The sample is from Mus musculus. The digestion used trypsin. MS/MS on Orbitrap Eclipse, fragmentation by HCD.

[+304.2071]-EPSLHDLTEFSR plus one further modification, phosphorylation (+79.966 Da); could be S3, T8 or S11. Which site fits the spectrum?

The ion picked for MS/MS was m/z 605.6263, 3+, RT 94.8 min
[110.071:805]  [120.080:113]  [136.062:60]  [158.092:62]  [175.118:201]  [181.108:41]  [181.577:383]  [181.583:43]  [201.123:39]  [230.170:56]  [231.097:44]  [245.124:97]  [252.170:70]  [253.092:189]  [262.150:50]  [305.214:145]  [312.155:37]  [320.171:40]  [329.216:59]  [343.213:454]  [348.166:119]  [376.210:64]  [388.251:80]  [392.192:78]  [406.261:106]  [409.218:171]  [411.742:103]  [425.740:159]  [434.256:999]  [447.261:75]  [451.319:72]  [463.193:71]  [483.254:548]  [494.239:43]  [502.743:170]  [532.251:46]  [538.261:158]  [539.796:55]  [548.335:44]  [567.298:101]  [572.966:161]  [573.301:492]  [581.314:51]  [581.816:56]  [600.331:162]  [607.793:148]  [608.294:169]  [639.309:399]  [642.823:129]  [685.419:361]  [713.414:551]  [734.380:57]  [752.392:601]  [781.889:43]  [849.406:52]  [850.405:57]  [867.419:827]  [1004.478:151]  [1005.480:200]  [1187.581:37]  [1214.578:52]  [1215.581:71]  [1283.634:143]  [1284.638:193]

With the modification on S3 there is a fit to y(8)++ at 502.743, y(6) at 752.392 and y(7) at 867.419; with it on T8 there is not. The site that agrees with y(5) at 639.309, y(6) at 752.392 and y(7) at 867.419 is S3 and not S11. The position is S3, as in [+304.2071]-EPS[+79.9663]LHDLTEFSR.

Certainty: 99%
Fragment annotation: immonium H 110.071, immonium F 120.080, y(1)-NH3 158.092, y(1) 175.118, internal TE 231.097, y(2)-NH3 245.124, internal HD 253.092, y(2) 262.150, whole tag 305.214, y(3)-NH3 392.192, a(1) 406.261, y(3) 409.218, b(5)-H3PO4++ 425.740, b(1) 434.256, b(6)-H3PO4++ 483.254, y(8)++ 502.743, y(4) 538.261, b(7)-H3PO4++ 539.796, p-H3PO4+++ 572.966, b(3)-H3PO4 600.331, y(5) 639.309, b(4)-H3PO4 713.414, y(6)-H2O 734.380, y(6) 752.392, y(7)-H2O 849.406, y(7) 867.419, y(8) 1004.478, y(11)-H3PO4 1283.634, y(11)-H3PO4 isotope 1284.638